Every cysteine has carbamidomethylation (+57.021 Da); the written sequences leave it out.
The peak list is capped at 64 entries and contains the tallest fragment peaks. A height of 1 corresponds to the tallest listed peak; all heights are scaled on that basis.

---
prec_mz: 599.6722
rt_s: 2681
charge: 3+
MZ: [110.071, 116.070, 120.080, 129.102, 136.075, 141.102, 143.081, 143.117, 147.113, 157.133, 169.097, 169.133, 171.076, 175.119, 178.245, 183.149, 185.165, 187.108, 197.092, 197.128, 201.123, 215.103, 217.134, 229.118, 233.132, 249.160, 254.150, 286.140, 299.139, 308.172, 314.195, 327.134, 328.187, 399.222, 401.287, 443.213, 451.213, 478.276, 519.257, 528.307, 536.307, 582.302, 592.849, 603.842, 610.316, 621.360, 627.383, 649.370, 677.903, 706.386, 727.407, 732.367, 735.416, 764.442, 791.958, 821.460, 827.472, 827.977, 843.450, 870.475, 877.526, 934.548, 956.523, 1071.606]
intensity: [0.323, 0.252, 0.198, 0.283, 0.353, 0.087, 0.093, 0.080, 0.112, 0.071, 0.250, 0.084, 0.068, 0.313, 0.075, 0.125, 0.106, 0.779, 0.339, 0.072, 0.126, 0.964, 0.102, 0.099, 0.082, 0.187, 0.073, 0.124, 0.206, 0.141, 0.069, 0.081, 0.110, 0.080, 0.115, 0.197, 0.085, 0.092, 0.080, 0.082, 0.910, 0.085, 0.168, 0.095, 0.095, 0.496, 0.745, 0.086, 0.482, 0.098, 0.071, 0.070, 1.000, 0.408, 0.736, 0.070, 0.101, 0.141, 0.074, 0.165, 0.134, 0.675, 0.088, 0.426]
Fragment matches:
y1 +R: 175.119
y3 +LI: 401.287
y5 +PE: 627.383
y5^2: 314.195
y6 +H: 764.442
y7 +L: 877.526
y8 +G: 934.548
y9 +H: 1071.606
y9^2: 536.307
y10^2 +I: 592.849
y11^2 +G: 621.360
y12^2 +L: 677.903
y13^2 +D: 735.416
y14^2 +I: 791.958
y14^3: 528.307
y15^2 +A: 827.472
b2 +[Acetyl]-TA: 215.103
b3 +I: 328.187
b4 +D: 443.213
b2-18: 197.092
a1: 116.070
a2: 187.108
internal-ID-28: 201.123
internal-ID: 229.118
internal-DLG: 286.140
internal-GIH: 308.172
internal-IDLG: 399.222
imm. H: 110.071
y15^2 iso1: 827.977
Peptide: [Acetyl]-TAIDLGIHGLHPELIR (80%)

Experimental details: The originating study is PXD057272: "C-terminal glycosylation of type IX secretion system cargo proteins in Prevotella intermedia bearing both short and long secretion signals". Species of origin: Prevotella intermedia ATCC 25611 = DSM 20706. Sample conditions: strain: ATCC 25611; medium: brain-heart infusion and tryptic soy broth with hemin, vitamin K and cysteine; time: 24 h growth. Peptides were produced with trypsin as the protease. MS instrument: Orbitrap Fusion Lumos.